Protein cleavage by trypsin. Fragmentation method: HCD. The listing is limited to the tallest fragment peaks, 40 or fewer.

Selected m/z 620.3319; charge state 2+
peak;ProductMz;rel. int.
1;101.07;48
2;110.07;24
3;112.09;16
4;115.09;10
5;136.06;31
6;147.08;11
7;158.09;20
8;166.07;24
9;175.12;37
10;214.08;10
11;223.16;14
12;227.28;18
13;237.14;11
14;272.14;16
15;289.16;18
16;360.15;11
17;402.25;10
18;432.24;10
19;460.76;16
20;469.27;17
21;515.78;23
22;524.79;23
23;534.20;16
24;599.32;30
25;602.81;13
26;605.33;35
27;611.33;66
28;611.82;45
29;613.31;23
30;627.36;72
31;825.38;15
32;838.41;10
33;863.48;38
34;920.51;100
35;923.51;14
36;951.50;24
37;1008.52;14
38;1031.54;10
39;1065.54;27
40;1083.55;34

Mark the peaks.
mz,ion
175.12,y1 +R
289.16,y3 +GG
402.25,y4 +L
627.36,y6 +PQ
469.27,y9 2+ +GPR
360.15,b4
613.31,b6 +PR
838.41,b8 +PQ
951.50,b9 +L
1008.52,b10 +G
1065.54,b11 +G
158.09,y1-NH3
272.14,y3-NH3
863.48,y8-NH3
432.24,y8-NH3 2+
920.51,y9-NH3
460.76,y9-NH3 2+
524.79,y10-NH3 2+
147.08,a2
923.51,a9
611.33,precursor-H2O 2+
611.82,precursor-NH3 2+
101.07,Imm-Q
112.09,Imm-R-NH3

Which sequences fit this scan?
SSQGPRPQLGGR
Certainty: almost certain